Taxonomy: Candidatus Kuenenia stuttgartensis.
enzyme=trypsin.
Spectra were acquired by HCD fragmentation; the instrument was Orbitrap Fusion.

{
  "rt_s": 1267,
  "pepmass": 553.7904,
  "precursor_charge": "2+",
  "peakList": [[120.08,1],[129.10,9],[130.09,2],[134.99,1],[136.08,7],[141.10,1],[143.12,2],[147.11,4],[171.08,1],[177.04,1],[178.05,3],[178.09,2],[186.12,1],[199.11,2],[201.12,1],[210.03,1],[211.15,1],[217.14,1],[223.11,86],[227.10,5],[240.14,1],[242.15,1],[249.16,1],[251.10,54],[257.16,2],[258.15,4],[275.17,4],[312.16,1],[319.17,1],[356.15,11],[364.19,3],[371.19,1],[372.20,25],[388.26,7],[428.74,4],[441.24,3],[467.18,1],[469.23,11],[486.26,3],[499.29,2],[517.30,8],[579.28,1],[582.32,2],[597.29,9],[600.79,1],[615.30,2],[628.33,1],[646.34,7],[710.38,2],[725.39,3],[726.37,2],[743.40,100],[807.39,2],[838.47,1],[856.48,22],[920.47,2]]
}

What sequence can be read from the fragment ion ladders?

The precursor is at m/z 553.7904, its charge is 2+, and its neutral mass is 1105.566 Da.

Start at 19.018 (water plus a proton) and follow the y series from the C-terminus:
y1 147.11: +128.09 = K
y2 275.17: +128.06 = Q
y3 388.26: +113.09 = L/I
y4 517.30: +129.04 = E
y5 646.34: +129.04 = E
y6 743.40: +97.06 = P
y7 856.48: +113.08 = L/I
Final y -> MH+: 250.09 = maybe S + Y; order not shown

b series from the N-terminal end, starting value H+ (1.007):
b2 251.10: +250.09 = maybe S + Y; order not shown
b3 364.19: +113.09 = L/I

Partial sequence: (250.09 Da)LPEELQK. I and L are not distinguished.

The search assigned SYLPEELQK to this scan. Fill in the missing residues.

SY accounts for the 250.09 gap (calc. 250.095).
The peptide's calculated mass is 1105.566 Da.

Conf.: near certain
Fragment assignments:
147.11  y1
275.17  y2
388.26  y3
517.30  y4
646.34  y5
743.40  y6
372.20  y6^2+
856.48  y7
428.74  y7^2+
251.10  b2
364.19  b3
129.10  y1-H2O
130.09  y1-NH3
257.16  y2-H2O
258.15  y2-NH3
499.29  y4-H2O
628.33  y5-H2O
725.39  y6-H2O
726.37  y6-NH3
838.47  y7-H2O
223.11  a2
199.11  internal-PE-CO
211.15  internal-LP
227.10  internal-PE
242.15  internal-LQ
356.15  internal-PEE
371.19  internal-ELQ
469.23  internal-LPEE
597.29  internal-PEELQ
136.08  immonium Y